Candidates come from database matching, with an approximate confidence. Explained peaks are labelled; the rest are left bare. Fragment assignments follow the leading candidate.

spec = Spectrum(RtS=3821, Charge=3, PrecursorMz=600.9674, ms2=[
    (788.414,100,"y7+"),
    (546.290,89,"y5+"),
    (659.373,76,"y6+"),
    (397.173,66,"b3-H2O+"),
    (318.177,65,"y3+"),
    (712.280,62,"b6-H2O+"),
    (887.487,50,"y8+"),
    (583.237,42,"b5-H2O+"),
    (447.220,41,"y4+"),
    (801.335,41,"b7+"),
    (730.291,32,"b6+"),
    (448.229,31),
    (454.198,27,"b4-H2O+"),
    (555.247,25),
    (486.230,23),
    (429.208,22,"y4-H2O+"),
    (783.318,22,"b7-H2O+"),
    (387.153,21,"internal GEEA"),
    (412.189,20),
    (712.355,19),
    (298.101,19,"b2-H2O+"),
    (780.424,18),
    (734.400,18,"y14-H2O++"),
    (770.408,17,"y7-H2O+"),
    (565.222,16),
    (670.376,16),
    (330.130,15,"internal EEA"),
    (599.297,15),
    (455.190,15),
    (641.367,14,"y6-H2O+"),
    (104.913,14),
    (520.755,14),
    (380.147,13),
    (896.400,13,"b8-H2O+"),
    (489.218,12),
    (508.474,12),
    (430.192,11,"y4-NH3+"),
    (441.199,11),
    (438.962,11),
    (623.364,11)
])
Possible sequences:
#1 [+57.0215]-EEVGEEAIVELVENGK, 35%
#2 EE[+57.0215]VGEEAIVELVENGK, 20%
#3 E[+57.0215]EVGEEAIVELVENGK, 15%
The peaks do not settle the modification site.

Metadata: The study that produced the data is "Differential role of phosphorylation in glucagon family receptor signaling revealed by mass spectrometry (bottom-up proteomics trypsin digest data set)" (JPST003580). The biological source of the sample is Homo sapiens. Recorded for this sample: strain: FreeStyle 293-F; material: cells; treatment: vehicle (DMSO); time: 10 min. Digestion of the proteins employed trypsin.